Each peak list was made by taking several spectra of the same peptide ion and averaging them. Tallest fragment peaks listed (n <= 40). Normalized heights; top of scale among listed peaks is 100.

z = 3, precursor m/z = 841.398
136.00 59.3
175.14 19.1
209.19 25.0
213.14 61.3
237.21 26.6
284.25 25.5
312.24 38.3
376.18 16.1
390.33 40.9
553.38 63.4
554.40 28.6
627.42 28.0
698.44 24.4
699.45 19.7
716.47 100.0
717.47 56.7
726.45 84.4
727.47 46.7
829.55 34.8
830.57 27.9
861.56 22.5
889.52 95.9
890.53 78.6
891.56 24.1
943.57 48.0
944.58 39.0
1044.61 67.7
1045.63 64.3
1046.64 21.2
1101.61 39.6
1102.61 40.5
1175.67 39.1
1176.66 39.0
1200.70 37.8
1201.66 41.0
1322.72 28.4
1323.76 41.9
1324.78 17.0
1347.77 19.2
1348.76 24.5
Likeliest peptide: HVFGEGVYPDVFMTNLYYGGTR
Assignment confidence: 0.99
PTMs: none
Chemical formula: C117H164N28O33S
Order not shown by the fragments: H1-V2, F3-G6, P9-D10, G19-T21
Annotation: {"136.00": "imm Y", "175.14": "y1", "209.19": "a2", "237.21": "b2", "390.33": "y4", "553.38": "y5", "554.40": "y5 13C", "627.42": "b6", "698.44": "y6-H2O or a7", "716.47": "y6", "717.47": "y6 13C", "726.45": "b7", "727.47": "b7 13C", "829.55": "y7", "861.56": "a8", "889.52": "b8", "943.57": "y8", "1044.61": "y9", "1101.61": "b10", "1175.67": "y10", "1200.70": "b11", "1322.72": "y11", "1347.77": "b12"}

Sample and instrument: The sample material stems from Zea mays. Fragmentation was done with HCD. The fragment scans are low resolution (about ±0.5 m/z).